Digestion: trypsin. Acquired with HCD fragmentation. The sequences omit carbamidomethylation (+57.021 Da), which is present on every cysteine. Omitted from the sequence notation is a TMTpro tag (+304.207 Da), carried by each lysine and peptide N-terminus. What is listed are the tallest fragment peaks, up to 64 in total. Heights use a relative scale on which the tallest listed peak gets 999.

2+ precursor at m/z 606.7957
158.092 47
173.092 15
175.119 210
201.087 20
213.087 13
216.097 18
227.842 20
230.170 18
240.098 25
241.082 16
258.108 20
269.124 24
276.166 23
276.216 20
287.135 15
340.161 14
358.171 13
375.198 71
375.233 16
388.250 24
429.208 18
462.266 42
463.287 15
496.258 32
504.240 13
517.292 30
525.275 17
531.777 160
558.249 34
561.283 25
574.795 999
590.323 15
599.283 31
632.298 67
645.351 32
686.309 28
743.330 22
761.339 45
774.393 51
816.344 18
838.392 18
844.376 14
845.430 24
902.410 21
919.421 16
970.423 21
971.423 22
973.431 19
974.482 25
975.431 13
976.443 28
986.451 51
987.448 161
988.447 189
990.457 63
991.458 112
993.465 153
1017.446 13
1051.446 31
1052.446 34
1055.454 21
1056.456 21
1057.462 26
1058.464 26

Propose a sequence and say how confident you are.
1. M(ox)EQEAER | 99%

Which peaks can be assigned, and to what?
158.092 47 y1-NH3
173.092 15 ?
175.119 210 y1
201.087 20 ?
213.087 13 ?
216.097 18 ?
227.842 20 ?
230.170 18 ?
240.098 25 ?
241.082 16 ?
258.108 20 ?
269.124 24 ?
276.166 23 ?
276.216 20 ?
287.135 15 y2-NH3
340.161 14 ?
358.171 13 y3-NH3
375.198 71 y3
375.233 16 ?
388.250 24 ?
429.208 18 ?
462.266 42 ?
463.287 15 ?
496.258 32 ?
504.240 13 y4
517.292 30 b2-CH4SO
525.275 17 ?
531.777 160 ?
558.249 34 ?
561.283 25 ?
574.795 999 precursor-CH4SO++
590.323 15 ?
599.283 31 ?
632.298 67 y5
645.351 32 b3-CH4SO
686.309 28 ?
743.330 22 y6-H2O
761.339 45 y6
774.393 51 b4-CH4SO
816.344 18 ?
838.392 18 b4
844.376 14 ?
845.430 24 b5-CH4SO
902.410 21 ?
919.421 16 ?
970.423 21 ?
971.423 22 ?
973.431 19 ?
974.482 25 ?
975.431 13 ?
976.443 28 ?
986.451 51 ?
987.448 161 ?
988.447 189 ?
990.457 63 ?
991.458 112 ?
993.465 153 ?
1017.446 13 ?
1051.446 31 ?
1052.446 34 ?
1055.454 21 ?
1056.456 21 ?
1057.462 26 ?
1058.464 26 ?

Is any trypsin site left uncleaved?
No missed cleavages.

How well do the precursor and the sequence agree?
Computed m/z 606.7961, giving -0.7 ppm error.

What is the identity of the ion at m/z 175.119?
mz=175.119; ion=y1; description=the last residue (R), charge 1+

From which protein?
RNA-binding protein 25 (RBM25, P49756), residues 565 to 571.